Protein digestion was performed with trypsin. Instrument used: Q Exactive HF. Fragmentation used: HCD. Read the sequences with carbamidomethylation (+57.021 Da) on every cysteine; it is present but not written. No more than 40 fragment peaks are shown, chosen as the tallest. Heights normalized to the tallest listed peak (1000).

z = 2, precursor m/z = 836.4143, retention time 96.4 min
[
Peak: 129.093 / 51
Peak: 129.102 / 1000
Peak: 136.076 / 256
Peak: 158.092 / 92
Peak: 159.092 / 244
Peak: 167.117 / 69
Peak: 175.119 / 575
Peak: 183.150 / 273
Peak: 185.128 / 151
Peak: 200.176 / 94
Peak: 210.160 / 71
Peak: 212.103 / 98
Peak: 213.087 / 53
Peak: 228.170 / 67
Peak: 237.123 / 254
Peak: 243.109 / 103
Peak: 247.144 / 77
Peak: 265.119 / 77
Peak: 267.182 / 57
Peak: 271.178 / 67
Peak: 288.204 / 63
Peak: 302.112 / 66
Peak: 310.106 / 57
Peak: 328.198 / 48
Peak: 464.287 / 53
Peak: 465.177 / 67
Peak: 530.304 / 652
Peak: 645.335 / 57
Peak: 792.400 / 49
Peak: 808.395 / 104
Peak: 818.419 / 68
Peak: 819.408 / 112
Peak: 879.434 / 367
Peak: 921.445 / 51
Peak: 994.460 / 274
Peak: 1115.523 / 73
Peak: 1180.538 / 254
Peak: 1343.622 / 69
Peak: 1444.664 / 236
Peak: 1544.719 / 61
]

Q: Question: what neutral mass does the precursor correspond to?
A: 1670.814 Da [(m/z − 1.00728) × 2].

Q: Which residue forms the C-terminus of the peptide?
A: The residue is arginine (R).

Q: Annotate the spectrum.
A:
* 136.076 = immonium Y
* 158.092 = y1-NH3
* 159.092 = immonium W
* 175.119 = y1
* 185.128 = AI internal
* 200.176 = a2
* 210.160 = b2-H2O
* 228.170 = b2
* 237.123 = TY-CO internal
* 243.109 = GNA internal
* 265.119 = TY internal
* 271.178 = y2-NH3
* 288.204 = y2
* 302.112 = WD internal
* 465.177 = YWD internal
* 530.304 = y5
* 645.335 = y6
* 808.395 = y7
* 879.434 = y8
* 994.460 = y9
* 1180.538 = y10
* 1444.664 = y12

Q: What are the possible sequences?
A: KVTYWDAYDGNAIR
Reliability: high, 99%

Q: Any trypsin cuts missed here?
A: 1, after K1.

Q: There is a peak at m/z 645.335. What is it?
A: The peak at m/z 645.335 is the ion y6, which here means the last 6 residues (DGNAIR), charge 1+.

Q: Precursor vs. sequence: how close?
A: The calculated m/z is 836.4099, so the error is +5.2 ppm.

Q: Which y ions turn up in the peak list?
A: y1, y2, y5, y6, y7, y8, y9, y10 and y12.